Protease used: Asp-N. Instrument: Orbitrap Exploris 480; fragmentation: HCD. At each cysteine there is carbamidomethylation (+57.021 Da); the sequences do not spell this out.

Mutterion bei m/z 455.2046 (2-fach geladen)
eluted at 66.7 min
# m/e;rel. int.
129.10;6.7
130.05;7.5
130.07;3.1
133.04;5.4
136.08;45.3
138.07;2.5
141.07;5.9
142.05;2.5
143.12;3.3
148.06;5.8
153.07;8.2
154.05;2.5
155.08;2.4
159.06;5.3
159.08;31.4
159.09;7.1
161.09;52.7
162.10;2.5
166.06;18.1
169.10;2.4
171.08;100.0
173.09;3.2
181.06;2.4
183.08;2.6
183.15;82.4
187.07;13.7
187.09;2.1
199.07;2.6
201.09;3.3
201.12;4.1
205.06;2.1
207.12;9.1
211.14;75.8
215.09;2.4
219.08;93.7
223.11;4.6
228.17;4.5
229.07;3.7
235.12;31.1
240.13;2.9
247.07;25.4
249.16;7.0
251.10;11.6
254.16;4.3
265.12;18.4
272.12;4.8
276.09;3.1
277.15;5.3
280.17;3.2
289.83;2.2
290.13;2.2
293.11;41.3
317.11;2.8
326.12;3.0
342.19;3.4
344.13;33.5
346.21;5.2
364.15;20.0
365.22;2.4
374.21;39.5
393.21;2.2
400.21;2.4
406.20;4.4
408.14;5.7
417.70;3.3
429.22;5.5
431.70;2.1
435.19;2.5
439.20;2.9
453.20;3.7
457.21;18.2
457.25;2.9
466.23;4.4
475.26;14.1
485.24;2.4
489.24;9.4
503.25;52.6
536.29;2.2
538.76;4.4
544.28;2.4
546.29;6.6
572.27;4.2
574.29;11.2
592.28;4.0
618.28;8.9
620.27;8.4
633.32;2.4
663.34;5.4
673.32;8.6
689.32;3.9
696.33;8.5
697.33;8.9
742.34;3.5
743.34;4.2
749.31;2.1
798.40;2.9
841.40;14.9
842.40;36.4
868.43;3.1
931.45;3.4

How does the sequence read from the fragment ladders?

The precursor is at m/z 455.2046, its charge is 2+, and its neutral mass is 908.395 Da.

The y ions, taken from the C-terminus, build up from water plus a proton (19.018):
y2 161.09: +142.07 = tentatively A + A
y3 290.13: +129.04 = E
y4 453.20: +163.07 = Y
y6 663.34: +210.14 = a gap that could be L/I + P
How far from the last y ion to MH+? 246.06 = a gap that could be D + M

b series, read from the N-terminus, beginning at a proton (1.007):
b2 247.07: +246.06 = a gap that could be D + M
b3 344.13: +97.06 = P
b4 457.21: +113.08 = L/I
b5 620.27: +163.06 = Y
b6 749.31: +129.04 = E
Interval from the last b ion to the full peptide (MH+ less H2O): 142.08 = tentatively A + A

From these steps alone: (246.06 Da)PLYE(142.07 Da). L stands for leucine or isoleucine, which have the same mass.

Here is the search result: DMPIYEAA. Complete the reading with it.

246.06: DM, 246.067 by calculation
142.07: AA, 142.074 by calculation
The whole peptide comes to 908.395 Da, against 908.395 measured.

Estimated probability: 99%
Identified fragments: 136.08 = imm(Y), 161.09 = y2, 219.08 = a2, 229.07 = b2-H2O, 247.07 = b2, 272.12 = y3-H2O, 290.13 = y3, 326.12 = b3-H2O, 342.19 = internal MPI, 344.13 = b3, 364.15 = internal YEA, 374.21 = internal PIY, 406.20 = internal IYE, 429.22 = a4, 435.19 = y4-H2O, 439.20 = b4-H2O, 453.20 = y4, 457.21 = b4, 503.25 = internal PIYE, 574.29 = internal PIYEA, 592.28 = a5, 620.27 = b5, 663.34 = y6, 749.31 = b6